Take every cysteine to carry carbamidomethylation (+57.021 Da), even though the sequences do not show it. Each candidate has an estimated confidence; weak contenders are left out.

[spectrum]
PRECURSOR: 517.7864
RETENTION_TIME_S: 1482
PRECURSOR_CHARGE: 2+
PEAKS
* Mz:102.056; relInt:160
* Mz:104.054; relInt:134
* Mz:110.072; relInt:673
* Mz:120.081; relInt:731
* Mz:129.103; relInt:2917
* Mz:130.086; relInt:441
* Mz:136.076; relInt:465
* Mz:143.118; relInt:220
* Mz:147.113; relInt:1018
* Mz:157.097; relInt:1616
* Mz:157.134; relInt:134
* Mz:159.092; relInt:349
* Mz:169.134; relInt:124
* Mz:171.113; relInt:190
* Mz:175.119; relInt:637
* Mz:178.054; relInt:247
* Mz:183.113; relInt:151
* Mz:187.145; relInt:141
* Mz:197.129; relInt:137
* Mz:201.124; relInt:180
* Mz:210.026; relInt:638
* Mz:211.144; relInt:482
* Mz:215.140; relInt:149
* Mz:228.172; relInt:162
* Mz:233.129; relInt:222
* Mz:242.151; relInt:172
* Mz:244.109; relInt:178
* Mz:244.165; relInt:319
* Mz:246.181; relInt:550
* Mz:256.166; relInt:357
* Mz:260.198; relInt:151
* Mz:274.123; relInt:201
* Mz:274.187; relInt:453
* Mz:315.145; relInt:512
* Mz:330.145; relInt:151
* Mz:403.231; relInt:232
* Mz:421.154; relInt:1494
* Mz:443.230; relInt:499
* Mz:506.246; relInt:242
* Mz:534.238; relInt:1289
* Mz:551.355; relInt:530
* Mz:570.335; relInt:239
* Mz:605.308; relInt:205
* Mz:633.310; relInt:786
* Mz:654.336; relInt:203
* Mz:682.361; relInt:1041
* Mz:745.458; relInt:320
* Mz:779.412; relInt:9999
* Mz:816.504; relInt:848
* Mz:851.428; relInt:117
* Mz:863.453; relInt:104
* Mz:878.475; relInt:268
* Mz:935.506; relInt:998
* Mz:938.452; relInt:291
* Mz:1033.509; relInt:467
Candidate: VGVPYCIVK [99%]
Modified residues: only the fixed ones
Molecular formula: C48H79N11O12S
Error: -4.6 ppm
Intensity explained: 67%
Backbone bonds with an ion: 6 of 8
Organism: Acanthamoeba castellanii
Measured neutral mass: 1033.558 Da
Fragment annotation:
ion	m/z
a2	129.103
y1-NH3	130.086
imm Y	136.076
y1	147.113
b2	157.097
int VP-CO	169.134
int VP	197.129
a3	228.172
y2	246.181
b3	256.166
int CI	274.123
int PYC	421.154
int PYCI	534.238
int PYCIV	633.310
y5	682.361
y6	779.412
y7	878.475
y8	935.506

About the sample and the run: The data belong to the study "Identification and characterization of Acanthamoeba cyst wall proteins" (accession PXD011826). This sample is of Acanthamoeba castellanii str. Neff origin. The sample was digested using trypsin.